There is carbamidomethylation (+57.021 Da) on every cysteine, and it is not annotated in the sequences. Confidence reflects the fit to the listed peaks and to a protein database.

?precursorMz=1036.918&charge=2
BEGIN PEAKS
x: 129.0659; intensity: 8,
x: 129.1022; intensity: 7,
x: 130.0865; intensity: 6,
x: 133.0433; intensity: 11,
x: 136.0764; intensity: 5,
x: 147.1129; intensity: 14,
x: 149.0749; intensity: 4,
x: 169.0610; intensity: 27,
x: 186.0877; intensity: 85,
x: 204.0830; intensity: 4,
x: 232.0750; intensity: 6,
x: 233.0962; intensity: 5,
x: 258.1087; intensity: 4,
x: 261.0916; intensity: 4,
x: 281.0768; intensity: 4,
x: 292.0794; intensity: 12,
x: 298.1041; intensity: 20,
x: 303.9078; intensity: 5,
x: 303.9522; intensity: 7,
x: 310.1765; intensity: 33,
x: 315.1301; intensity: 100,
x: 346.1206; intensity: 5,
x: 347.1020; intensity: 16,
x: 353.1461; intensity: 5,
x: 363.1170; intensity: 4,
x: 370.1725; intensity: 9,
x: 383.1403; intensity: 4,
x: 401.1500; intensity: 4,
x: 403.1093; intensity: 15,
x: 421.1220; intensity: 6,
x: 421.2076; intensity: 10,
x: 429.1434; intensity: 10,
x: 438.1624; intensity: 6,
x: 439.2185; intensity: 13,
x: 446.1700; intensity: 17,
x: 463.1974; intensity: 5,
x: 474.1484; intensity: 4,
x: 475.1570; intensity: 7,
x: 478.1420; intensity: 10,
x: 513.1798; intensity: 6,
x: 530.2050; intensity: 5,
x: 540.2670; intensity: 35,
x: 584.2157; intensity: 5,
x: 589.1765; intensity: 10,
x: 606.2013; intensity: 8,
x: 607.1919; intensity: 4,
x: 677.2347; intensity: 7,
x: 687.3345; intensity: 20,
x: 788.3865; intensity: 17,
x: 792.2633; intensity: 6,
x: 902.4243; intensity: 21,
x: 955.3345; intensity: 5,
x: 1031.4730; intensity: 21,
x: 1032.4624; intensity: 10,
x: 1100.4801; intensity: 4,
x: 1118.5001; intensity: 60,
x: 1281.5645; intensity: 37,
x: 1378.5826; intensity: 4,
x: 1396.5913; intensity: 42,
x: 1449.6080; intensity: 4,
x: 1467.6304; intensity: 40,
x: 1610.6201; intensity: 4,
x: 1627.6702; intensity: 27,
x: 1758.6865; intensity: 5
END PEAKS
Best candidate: GQEMCADYSENTFTEYK [0.99]
Mods: only the fixed ones
Matched intensity: 88%
Backbone bonds with an ion: 15 of 16
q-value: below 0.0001
Source protein: Vitamin D-binding protein (Gc, P21614)
Organism: Mus musculus
Ion assignments:
* 129.1022 = y1-H2O
* 130.0865 = y1-NH3
* 133.0433 = imm C(cam)
* 136.0764 = imm Y
* 147.1129 = y1
* 169.0610 = b2-NH3
* 186.0877 = b2
* 232.0750 = int CA
* 233.0962 = int EM-CO
* 258.1087 = int QE
* 261.0916 = int EM
* 292.0794 = int MC
* 298.1041 = b3-NH3
* 310.1765 = y2
* 315.1301 = b3
* 347.1020 = int CAD
* 363.1170 = int MCA
* 403.1093 = int EMC-H2O
* 421.1220 = int EMC
* 421.2076 = y3-H2O
* 429.1434 = b4-NH3
* 439.2185 = y3
* 446.1700 = b4
* 478.1420 = int MCAD
* 540.2670 = y4
* 589.1765 = b5-NH3
* 606.2013 = b5
* 677.2347 = b6
* 687.3345 = y5
* 788.3865 = y6
* 792.2633 = b7
* 902.4243 = y7
* 955.3345 = b8
* 1031.4730 = y8
* 1100.4801 = y9-H2O
* 1118.5001 = y9
* 1281.5645 = y10
* 1378.5826 = y11-H2O
* 1396.5913 = y11
* 1449.6080 = y12-H2O
* 1467.6304 = y12
* 1610.6201 = y13-NH3
* 1627.6702 = y13
* 1758.6865 = y14

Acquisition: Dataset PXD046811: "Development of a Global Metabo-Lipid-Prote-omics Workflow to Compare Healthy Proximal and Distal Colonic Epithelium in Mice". In terms of species, the sample is from Mus musculus. Sample conditions: genotype: wild type; health: healthy. Proteins were proteolysed with trypsin. Recorded with HCD fragmentation (instrument: Q Exactive HF-X).